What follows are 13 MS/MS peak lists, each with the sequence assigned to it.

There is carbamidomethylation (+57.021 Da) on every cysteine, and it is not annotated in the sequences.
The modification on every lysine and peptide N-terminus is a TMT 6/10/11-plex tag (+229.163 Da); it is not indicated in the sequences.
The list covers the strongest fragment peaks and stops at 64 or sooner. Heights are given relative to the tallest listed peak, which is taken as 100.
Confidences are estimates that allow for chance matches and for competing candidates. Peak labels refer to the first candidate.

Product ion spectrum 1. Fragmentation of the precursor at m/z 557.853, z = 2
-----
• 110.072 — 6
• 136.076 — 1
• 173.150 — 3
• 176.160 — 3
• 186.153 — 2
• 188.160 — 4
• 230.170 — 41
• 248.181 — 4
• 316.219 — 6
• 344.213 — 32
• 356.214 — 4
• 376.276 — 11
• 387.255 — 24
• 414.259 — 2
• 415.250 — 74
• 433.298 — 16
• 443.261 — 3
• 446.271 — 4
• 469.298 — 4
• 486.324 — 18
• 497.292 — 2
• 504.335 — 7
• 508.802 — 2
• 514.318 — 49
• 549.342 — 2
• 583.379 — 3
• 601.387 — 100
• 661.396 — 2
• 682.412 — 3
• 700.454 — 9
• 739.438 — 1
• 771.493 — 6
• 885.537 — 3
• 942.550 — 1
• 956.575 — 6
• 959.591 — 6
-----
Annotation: cleaved tag at 230.170, a1 at 316.219, b1 at 344.213, y1 at 376.276, a2 at 387.255, b2 at 415.250, y2 at 433.298, a3 at 486.324, b3-NH3 at 497.292, y3 at 504.335, b3 at 514.318, precursor-NH3^2+ at 549.342, y4-H2O at 583.379, y4 at 601.387, b5 at 682.412, y5 at 700.454, y6 at 771.493
Putative peptide: NAVPAGK
Confidence: very high, 99%
Elemental formula: C44[13C]8H89N11[15N]2O13
Cleavages seen: 6 of 6
Observed mass: 1113.691 Da

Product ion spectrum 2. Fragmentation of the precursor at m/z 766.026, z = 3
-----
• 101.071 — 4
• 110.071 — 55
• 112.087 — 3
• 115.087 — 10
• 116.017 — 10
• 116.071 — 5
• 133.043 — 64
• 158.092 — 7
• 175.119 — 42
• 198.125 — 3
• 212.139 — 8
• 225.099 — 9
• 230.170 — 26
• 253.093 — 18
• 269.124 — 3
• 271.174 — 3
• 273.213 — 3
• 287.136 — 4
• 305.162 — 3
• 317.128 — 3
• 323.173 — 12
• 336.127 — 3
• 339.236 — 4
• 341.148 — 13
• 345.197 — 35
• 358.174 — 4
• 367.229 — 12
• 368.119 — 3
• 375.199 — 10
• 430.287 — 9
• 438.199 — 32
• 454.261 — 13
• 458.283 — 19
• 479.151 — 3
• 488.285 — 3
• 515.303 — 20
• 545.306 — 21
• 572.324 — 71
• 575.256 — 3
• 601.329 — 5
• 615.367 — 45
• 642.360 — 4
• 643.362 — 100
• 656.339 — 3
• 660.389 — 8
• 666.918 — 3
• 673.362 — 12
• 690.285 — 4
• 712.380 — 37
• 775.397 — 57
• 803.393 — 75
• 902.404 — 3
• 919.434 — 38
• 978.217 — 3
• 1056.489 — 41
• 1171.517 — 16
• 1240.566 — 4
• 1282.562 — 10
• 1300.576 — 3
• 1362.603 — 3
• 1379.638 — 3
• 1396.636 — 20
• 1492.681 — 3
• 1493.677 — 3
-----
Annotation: immonium Q at 101.071, immonium H at 110.071, immonium R-NH3 at 112.087, immonium C(cam) at 133.043, y1-NH3 at 158.092, y1 at 175.119, DH-CO internal at 225.099, cleaved tag at 230.170, DH internal at 253.093, y2-NH3 at 287.136, MQG internal at 317.128, PPQ internal at 323.173, PQD internal at 341.148, b1 at 345.197, y3-NH3 at 358.174, DHD internal at 368.119, y3 at 375.199, a2 at 430.287, PPQD internal at 438.199, b2 at 458.283, y4 at 488.285, b3 at 515.303, y5 at 545.306, b4 at 572.324, PPQDH internal at 575.256, a5 at 615.367, b5 at 643.362, y6-NH3 at 656.339, y6 at 673.362, PPQDHD internal at 690.285, a6 at 775.397, b6 at 803.393, y8-NH3 at 902.404, y8 at 919.434, y9 at 1056.489, y10 at 1171.517, b10 at 1240.566, y11-NH3 at 1282.562, y12 at 1396.636, b12 at 1492.681, y13 at 1493.677
Putative peptide: DLGGACPPQDHDMQGLAER
Confidence: very high, 99%
Elemental formula: C91[13C]4H151N28[15N]O33S2
Cleavages seen: 16 of 18
Observed mass: 2295.056 Da

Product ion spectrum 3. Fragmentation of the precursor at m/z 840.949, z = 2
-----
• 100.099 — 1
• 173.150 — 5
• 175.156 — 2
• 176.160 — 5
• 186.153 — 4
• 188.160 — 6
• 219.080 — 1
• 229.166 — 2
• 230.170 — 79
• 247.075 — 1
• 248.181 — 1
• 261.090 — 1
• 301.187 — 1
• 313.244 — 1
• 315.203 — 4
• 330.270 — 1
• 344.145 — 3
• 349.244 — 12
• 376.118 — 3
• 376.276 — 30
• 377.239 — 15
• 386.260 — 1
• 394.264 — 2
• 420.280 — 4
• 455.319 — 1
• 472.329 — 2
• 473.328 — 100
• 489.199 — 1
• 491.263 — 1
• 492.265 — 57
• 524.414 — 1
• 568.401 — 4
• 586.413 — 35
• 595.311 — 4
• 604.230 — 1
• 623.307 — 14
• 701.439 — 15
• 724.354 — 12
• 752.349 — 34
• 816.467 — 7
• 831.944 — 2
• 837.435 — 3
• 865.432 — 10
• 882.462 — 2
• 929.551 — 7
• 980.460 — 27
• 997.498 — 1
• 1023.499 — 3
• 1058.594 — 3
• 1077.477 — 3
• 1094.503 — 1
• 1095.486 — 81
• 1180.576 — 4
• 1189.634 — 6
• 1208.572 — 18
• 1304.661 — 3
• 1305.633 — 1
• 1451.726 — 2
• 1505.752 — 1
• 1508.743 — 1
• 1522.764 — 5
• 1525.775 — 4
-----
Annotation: DM-CO internal at 219.080, cleaved tag at 230.170, DM internal at 247.075, ME internal at 261.090, LDD internal at 344.145, a1 at 349.244, DME internal at 376.118, y1 at 376.276, b1 at 377.239, y2-H2O at 455.319, y2 at 473.328, DMEL internal at 489.199, b2 at 492.265, y3-H2O at 568.401, y3 at 586.413, b3 at 623.307, y4 at 701.439, a4 at 724.354, b4 at 752.349, y5 at 816.467, precursor-H2O^2+ at 831.944, a5 at 837.435, b5 at 865.432, y6 at 929.551, b6 at 980.460, y7 at 1058.594, b7-H2O at 1077.477, b7 at 1095.486, a8 at 1180.576, y8 at 1189.634, b8 at 1208.572, y9 at 1304.661, b9 at 1305.633
Putative peptide: FDMELDDLPK
Confidence: very high, 99%
Elemental formula: C70[13C]8H123N13[15N]2O23S
Cleavages seen: 9 of 9
Observed mass: 1679.883 Da

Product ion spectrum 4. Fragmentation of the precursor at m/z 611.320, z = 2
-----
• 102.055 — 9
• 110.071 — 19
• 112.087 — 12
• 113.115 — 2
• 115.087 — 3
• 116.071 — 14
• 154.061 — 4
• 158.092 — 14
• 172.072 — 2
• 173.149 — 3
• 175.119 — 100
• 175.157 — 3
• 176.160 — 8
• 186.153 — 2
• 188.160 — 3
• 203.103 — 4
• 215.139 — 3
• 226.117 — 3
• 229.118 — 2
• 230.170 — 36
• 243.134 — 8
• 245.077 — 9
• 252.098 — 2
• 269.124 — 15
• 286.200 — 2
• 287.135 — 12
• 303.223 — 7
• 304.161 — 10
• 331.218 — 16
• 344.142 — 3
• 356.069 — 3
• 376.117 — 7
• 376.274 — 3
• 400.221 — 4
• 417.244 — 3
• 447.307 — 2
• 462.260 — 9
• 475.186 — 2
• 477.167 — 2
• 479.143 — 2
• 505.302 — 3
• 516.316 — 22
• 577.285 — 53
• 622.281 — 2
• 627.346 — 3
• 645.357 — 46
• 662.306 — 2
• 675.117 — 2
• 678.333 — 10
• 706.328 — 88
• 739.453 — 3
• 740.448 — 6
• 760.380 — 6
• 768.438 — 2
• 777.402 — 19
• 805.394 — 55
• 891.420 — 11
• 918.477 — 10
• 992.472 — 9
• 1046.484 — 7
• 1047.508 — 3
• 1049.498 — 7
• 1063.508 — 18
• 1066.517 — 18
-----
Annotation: immonium E at 102.055, immonium R-NH3 at 112.087, y1-NH3 at 158.092, y1 at 175.119, IE-CO internal at 215.139, EV internal at 229.118, cleaved tag at 230.170, IE internal at 243.134, DE internal at 245.077, y2-NH3 at 287.135, a1 at 303.223, y2 at 304.161, b1 at 331.218, DEV internal at 344.142, MDE internal at 376.117, y3-NH3 at 400.221, y3 at 417.244, b2 at 462.260, MDEV internal at 475.186, y4 at 516.316, b3 at 577.285, y5-H2O at 627.346, y5 at 645.357, a4 at 678.333, b4 at 706.328, y6 at 760.380, a5 at 777.402, b5 at 805.394, y7 at 891.420, b6 at 918.477, b7 at 1047.508
Putative peptide: TMDEVIER
Confidence: very high, 99%
Elemental formula: C48[13C]4H89N12[15N]O18S
Cleavages seen: 7 of 7
Observed mass: 1220.625 Da

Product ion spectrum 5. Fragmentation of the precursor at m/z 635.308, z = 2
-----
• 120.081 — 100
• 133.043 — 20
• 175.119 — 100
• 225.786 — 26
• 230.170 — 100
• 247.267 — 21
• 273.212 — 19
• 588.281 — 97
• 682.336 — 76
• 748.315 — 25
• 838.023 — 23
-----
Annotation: immonium F at 120.081, immonium C(cam) at 133.043, y1 at 175.119, cleaved tag at 230.170, a1 at 273.212, b4 at 588.281, y5 at 682.336, b5 at 748.315
Putative peptide: AGDDCFSLR
Confidence: high, 90%
Elemental formula: C50[13C]4H85N14[15N]O18S
Cleavages seen: 3 of 8
Observed mass: 1268.601 Da

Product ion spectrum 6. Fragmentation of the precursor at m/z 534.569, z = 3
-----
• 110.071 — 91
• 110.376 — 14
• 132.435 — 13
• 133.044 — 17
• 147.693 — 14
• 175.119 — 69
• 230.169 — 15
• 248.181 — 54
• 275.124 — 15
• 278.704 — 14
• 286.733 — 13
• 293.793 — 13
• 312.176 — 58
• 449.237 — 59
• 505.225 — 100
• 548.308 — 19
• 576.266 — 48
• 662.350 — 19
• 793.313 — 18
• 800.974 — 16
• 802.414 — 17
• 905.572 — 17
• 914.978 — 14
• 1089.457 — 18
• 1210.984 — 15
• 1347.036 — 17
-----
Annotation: immonium H at 110.071, immonium C(cam) at 133.044, y1 at 175.119, cleaved tag at 230.169, HH internal at 275.124, y2 at 312.176, y3 at 449.237, b2 at 505.225, y4 at 548.308, b3 at 576.266, y5 at 662.350, b5 at 793.313
Putative peptide: CDACGM[Oxidation]NVHHR
Confidence: very high, 99%
Elemental formula: C59[13C]4H101N22[15N]O20S3
Cleavages seen: 8 of 10
Observed mass: 1600.685 Da

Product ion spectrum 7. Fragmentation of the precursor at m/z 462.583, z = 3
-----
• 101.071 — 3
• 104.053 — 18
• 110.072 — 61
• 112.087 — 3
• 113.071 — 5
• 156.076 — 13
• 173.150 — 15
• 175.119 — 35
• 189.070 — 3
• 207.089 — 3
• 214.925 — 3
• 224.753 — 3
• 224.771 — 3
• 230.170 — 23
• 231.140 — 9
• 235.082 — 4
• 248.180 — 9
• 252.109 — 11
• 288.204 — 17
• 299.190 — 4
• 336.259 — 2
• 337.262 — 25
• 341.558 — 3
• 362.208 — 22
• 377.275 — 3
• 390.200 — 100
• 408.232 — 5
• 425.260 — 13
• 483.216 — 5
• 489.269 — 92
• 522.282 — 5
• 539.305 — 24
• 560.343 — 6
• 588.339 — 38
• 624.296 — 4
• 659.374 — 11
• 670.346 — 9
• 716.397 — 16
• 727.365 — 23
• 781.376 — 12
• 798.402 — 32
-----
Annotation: immonium M at 104.053, immonium H at 110.072, immonium R-NH3 at 112.087, y1 at 175.119, GM internal at 189.070, cleaved tag at 230.170, NH internal at 252.109, y2 at 288.204, a1 at 362.208, b1 at 390.200, y3-NH3 at 408.232, y3 at 425.260, b2 at 489.269, y4-NH3 at 522.282, y4 at 539.305, a3 at 560.343, b3 at 588.339, b4 at 659.374, y5 at 670.346, b5 at 716.397, y6 at 727.365, y7-NH3 at 781.376, y7 at 798.402
Putative peptide: CVVAGMNHLR
Confidence: very high, 99%
Elemental formula: C55[13C]4H101N18[15N]O15S2
Cleavages seen: 9 of 9
Observed mass: 1384.727 Da

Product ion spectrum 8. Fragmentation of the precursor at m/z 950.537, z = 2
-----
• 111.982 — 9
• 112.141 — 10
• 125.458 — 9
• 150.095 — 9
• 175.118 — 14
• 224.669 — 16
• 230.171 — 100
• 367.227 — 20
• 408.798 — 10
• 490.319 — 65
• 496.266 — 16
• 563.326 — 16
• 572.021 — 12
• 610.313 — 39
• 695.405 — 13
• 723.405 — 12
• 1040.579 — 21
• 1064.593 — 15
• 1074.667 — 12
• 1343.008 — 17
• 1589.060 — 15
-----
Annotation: cleaved tag at 230.171, b1 at 367.227, y2 at 490.319, b2 at 496.266, b3 at 610.313, a4 at 695.405, b4 at 723.405, b7 at 1040.579, y8 at 1064.593
Putative peptide: HENILGFIAADNK
Confidence: very high, 99%
Elemental formula: C80[13C]8H140N20[15N]2O24
Cleavages seen: 7 of 12
Observed mass: 1899.059 Da

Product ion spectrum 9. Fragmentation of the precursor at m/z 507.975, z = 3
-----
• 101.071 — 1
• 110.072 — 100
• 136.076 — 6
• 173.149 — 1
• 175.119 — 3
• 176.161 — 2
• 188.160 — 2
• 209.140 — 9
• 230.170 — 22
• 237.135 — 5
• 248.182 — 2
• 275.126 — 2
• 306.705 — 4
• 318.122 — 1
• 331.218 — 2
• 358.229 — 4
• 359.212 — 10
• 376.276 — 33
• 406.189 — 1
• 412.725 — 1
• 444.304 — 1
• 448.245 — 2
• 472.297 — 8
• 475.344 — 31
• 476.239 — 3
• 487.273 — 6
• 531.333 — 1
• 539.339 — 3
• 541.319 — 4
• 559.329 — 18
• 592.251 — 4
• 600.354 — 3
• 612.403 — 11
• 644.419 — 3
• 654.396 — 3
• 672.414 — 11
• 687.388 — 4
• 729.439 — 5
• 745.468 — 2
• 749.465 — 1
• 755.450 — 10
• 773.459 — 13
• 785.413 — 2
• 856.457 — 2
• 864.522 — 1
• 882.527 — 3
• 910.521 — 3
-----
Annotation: immonium H at 110.072, HV-CO internal at 209.140, cleaved tag at 230.170, HV internal at 237.135, HH internal at 275.126, y3^2+ at 306.705, a1 at 331.218, b1 at 359.212, y1 at 376.276, a2 at 444.304, b2 at 472.297, y2 at 475.344, a3 at 531.333, b3-H2O at 541.319, b3 at 559.329, y3 at 612.403, a4 at 644.419, b4-H2O at 654.396, b4 at 672.414, a5 at 745.468, y4 at 749.465, b5-H2O at 755.450, b5 at 773.459, a6 at 882.527, b6 at 910.521
Putative peptide: EISITHHVK
Confidence: very high, 99%
Elemental formula: C63[13C]8H118N16[15N]2O18
Cleavages seen: 8 of 8
Observed mass: 1520.903 Da

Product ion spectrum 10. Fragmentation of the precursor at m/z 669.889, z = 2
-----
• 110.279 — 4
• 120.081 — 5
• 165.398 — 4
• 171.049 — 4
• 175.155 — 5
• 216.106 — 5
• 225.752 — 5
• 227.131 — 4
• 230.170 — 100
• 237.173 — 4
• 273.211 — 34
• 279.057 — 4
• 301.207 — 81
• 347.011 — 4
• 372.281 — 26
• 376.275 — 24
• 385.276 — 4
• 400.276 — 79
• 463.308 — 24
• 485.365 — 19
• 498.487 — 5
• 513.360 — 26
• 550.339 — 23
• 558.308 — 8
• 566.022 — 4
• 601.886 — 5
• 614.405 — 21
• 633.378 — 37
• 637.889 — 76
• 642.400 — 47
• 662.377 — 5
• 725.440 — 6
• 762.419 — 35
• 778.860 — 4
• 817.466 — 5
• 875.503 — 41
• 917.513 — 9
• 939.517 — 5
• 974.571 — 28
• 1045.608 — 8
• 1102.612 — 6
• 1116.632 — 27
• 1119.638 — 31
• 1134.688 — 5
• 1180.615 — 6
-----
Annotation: cleaved tag at 230.170, a1 at 273.211, b1 at 301.207, a2 at 372.281, y1 at 376.275, b2 at 400.276, y2 at 463.308, a3 at 485.365, b3 at 513.360, y3 at 550.339, a4 at 614.405, y4-CH4SO at 633.378, precursor-CH4SO^2+ at 637.889, b4 at 642.400, b5-CH4SO at 725.440, y5-CH4SO at 762.419, y6-CH4SO at 875.503, y7-CH4SO at 974.571
Putative peptide: AVIEM[Oxidation]SSK
Confidence: very high, 99%
Elemental formula: C52[13C]8H105N11[15N]2O18S
Cleavages seen: 7 of 7
Observed mass: 1337.763 Da

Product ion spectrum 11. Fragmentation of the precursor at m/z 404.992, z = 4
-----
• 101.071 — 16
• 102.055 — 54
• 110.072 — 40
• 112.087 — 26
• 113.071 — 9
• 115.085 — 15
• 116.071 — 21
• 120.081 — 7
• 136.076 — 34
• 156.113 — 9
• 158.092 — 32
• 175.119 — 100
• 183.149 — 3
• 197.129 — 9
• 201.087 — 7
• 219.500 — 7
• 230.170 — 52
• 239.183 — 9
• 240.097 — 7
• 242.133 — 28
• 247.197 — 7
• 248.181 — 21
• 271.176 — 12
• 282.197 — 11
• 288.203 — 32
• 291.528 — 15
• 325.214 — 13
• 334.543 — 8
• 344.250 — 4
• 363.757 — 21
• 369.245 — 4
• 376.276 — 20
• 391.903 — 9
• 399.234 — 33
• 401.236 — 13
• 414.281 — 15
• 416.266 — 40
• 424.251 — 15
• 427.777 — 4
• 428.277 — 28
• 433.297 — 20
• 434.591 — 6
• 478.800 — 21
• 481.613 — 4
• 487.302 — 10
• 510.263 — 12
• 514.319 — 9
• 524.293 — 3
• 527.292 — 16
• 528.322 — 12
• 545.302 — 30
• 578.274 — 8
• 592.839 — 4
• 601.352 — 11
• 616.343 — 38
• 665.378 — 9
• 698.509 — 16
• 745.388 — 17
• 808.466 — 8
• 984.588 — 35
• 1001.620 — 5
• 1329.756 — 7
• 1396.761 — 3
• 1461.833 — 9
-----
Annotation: immonium Q at 101.071, immonium E at 102.055, immonium R-NH3 at 112.087, y1-NH3 at 158.092, y1 at 175.119, EA internal at 201.087, cleaved tag at 230.170, y2-NH3 at 271.176, y2 at 288.203, b3^3+ at 291.528, b4^3+ at 334.543, b2-NH3^2+ at 363.757, y3-NH3 at 399.234, b6^3+ at 401.236, y3 at 416.266, b3-H2O^2+ at 427.777, b3-NH3^2+ at 428.277, b8^3+ at 481.613, y4-H2O at 527.292, b5-NH3^2+ at 528.322, y4 at 545.302, b6-NH3^2+ at 592.839, b6^2+ at 601.352, y5 at 616.343, b7^2+ at 665.378, y6 at 745.388, b4-NH3 at 984.588, b4 at 1001.620, b7 at 1329.756
Putative peptide: RKEEAEQLR
Confidence: very high, 99%
Elemental formula: C63[13C]8H123N19[15N]2O21
Cleavages seen: 6 of 8
Observed mass: 1615.939 Da

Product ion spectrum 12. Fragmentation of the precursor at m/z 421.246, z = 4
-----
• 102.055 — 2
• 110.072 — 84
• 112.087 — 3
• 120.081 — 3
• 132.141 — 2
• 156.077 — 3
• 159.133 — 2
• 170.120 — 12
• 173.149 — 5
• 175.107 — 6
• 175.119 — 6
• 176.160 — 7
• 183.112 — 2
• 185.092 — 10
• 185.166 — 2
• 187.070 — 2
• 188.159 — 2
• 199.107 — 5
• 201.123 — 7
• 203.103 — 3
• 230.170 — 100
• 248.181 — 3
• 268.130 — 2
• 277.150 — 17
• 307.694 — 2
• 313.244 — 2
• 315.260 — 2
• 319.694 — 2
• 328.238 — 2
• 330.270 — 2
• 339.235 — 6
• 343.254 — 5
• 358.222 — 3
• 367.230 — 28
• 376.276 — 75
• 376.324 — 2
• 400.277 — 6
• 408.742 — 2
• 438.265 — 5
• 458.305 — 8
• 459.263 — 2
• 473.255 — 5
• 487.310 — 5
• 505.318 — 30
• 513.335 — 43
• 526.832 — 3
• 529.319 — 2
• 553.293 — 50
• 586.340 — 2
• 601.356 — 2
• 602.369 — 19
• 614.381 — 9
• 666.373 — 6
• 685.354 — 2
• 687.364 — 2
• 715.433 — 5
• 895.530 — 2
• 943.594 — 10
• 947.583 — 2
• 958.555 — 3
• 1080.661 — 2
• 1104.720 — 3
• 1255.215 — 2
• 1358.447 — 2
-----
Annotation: immonium H at 110.072, TT-CO internal at 175.107, VT-H2O internal at 183.112, TT-H2O internal at 185.092, AD internal at 187.070, VT internal at 201.123, TT internal at 203.103, cleaved tag at 230.170, b3^2+ at 277.150, y3^2+ at 307.694, a1 at 339.235, y4^2+ at 358.222, b1 at 367.230, y1 at 376.276, y5^2+ at 408.742, b2 at 438.265, y6^2+ at 459.263, y2 at 513.335, b3 at 553.293, y3 at 614.381, b4 at 666.373, y4 at 715.433
Putative peptide: HADIVTTTTHK
Confidence: very high, 99%
Elemental formula: C68[13C]8H126N18[15N]2O22
Cleavages seen: 10 of 10
Observed mass: 1680.955 Da

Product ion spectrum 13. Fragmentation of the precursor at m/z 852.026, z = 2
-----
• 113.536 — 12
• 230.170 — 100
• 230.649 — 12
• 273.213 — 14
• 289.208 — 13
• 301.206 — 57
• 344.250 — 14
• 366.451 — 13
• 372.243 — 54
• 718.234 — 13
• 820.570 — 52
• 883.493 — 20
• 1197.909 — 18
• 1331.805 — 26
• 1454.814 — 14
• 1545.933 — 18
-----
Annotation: cleaved tag at 230.170, a1 at 273.213, b1 at 301.206, a2 at 344.250, b2 at 372.243, y3 at 820.570, b6 at 883.493, y7 at 1331.805
Putative peptide: AAPLWDSKK
Confidence: high, 90%
Elemental formula: C71[13C]12H134N15[15N]3O19
Cleavages seen: 3 of 8
Observed mass: 1702.037 Da

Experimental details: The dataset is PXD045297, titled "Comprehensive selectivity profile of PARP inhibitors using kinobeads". The sample analysed here came from Homo sapiens. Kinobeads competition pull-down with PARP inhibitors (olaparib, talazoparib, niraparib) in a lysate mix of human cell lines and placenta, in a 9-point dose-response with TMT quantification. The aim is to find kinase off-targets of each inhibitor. enzyme=trypsin.